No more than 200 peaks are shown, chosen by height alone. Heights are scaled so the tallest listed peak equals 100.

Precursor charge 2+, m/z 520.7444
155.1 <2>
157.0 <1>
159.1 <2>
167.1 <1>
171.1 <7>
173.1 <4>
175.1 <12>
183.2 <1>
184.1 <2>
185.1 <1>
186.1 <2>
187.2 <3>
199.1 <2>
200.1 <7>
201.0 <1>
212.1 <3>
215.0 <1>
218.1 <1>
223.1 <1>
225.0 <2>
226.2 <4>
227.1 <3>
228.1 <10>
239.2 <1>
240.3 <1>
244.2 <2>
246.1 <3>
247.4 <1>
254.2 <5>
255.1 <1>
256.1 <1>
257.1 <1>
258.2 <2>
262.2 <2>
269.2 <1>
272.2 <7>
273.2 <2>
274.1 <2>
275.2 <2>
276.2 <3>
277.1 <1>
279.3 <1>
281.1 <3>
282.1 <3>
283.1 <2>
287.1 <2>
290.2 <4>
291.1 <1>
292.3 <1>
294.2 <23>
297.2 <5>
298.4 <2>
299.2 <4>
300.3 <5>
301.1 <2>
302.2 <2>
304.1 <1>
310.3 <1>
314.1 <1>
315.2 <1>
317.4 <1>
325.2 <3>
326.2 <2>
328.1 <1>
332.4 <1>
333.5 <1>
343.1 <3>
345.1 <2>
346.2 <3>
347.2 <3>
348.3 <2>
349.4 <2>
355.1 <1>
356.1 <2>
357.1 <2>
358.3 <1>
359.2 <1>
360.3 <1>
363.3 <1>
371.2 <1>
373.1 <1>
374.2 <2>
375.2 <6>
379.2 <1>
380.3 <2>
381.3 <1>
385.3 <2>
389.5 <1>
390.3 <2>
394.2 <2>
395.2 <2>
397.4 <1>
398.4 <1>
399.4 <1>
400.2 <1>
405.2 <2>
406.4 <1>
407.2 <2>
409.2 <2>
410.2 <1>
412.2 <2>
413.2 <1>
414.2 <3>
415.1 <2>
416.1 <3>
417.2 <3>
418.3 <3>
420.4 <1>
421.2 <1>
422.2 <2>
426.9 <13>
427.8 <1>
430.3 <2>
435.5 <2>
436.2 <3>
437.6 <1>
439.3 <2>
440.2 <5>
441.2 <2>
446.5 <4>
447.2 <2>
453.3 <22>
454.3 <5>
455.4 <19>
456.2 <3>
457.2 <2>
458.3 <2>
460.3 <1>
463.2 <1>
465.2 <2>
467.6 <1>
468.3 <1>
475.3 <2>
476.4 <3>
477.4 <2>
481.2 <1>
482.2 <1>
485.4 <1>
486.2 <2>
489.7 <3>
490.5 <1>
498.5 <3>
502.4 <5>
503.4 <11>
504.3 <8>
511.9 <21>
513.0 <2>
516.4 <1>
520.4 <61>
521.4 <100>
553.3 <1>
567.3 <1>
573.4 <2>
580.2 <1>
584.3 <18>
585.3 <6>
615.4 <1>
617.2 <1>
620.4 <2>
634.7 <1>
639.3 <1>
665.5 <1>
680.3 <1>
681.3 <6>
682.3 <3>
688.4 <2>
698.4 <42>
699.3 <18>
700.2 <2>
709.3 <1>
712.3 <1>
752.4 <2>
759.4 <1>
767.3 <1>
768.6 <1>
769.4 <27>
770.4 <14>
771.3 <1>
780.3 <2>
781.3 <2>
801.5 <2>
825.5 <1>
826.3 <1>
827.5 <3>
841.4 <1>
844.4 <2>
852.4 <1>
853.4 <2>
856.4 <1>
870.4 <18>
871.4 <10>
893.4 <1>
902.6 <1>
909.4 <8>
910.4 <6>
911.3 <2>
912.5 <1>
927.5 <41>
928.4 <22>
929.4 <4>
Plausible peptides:
  LGTANMYDR (0.99)
Mods: none
Chemical formula: C43H69N13O15S
Calculated mass: 1039.4757 Da
Explained intensity: 38%
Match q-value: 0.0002
Measured neutral mass: 1039.474 Da
Order taken from the database: none
Marked peaks: 171.1 [b2]; 175.1 [y1]; 244.2 [a3]; 254.2 [b3-H2O]; 272.2 [b3]; 290.2 [y2]; 426.9 [y7-H2O++]; 440.2 [b5-NH3]; 441.2 [b5-NH3 isotope]; 453.3 [y3]; 454.3 [y3 isotope]; 511.9 [parent-H2O++]; 584.3 [y4]; 585.3 [y4 isotope]; 681.3 [y5-NH3]; 682.3 [y5-NH3 isotope]; 698.4 [y5]; 699.3 [y5 isotope]; 769.4 [y6]; 770.4 [y6 isotope]; 870.4 [y7]; 871.4 [y7 isotope]; 909.4 [y8-H2O]; 927.5 [y8]; 928.4 [y8 isotope]

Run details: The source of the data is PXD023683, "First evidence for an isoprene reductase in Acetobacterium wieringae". Cleaved with trypsin. Instrument: Orbitrap Fusion Lumos (fragmentation by HCD). Fragment masses are of low resolution, good to about 0.5 m/z.